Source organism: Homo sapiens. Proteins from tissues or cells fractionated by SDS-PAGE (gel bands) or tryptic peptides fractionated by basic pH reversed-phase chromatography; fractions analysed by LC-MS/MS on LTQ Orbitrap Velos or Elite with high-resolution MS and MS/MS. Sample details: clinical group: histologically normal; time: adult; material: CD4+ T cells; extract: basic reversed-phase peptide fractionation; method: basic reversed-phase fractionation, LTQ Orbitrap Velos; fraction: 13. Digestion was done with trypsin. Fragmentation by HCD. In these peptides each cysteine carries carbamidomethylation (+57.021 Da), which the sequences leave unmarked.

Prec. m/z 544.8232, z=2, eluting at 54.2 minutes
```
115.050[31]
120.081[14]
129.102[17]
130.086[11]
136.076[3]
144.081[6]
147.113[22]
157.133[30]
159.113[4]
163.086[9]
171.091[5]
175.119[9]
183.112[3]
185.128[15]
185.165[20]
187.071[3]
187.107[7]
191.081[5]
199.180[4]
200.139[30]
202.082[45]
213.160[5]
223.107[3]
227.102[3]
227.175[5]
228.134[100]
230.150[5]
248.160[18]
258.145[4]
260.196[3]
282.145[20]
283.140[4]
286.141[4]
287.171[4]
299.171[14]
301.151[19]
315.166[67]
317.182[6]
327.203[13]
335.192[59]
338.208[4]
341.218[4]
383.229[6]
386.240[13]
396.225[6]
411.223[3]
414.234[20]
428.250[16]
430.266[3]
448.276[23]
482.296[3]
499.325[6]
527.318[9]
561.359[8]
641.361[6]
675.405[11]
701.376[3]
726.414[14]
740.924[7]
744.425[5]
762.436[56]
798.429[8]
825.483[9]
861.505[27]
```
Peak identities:
  147.113 y1 +K
  248.160 y2 +T
  335.192 y3 +S
  448.276 y4 +I
  561.359 y5 +L
  675.405 y6 +N
  338.208 y6^2+
  762.436 y7 +S
  861.505 y8 +V
  115.050 b1 +[Carbamyl]-A
  228.134 b2 +L
  327.203 b3 +V
  414.234 b4 +S
  641.361 b6 +NL
  129.102 y1-H2O
  130.086 y1-NH3
  230.150 y2-H2O
  317.182 y3-H2O
  430.266 y4-H2O
  744.425 y7-H2O
  396.225 b4-H2O
  200.139 a2
  386.240 a4
  159.113 int VS-CO
  185.165 int LV-CO
  187.107 int VS
  199.180 int LI-CO
  202.082 int SN
  213.160 int LV
  227.175 int LI
  283.140 int VSN-H2O
  301.151 int VSN
  315.166 int SNL
  341.218 int NLI
  428.250 int SNLI
What it could be:
1. [Carbamyl]-ALVSNLISTK - very high, 99%
Modifications: carbamylation on the N-terminus | Explained intensity: 75% | Bonds covered: 9 of 9 | Protein match: Nesprin-2 (SYNE2, Q8WXH0) | Protein's organism: Homo sapiens | Observed mass: 1087.632 Da | Order not shown by the fragments: none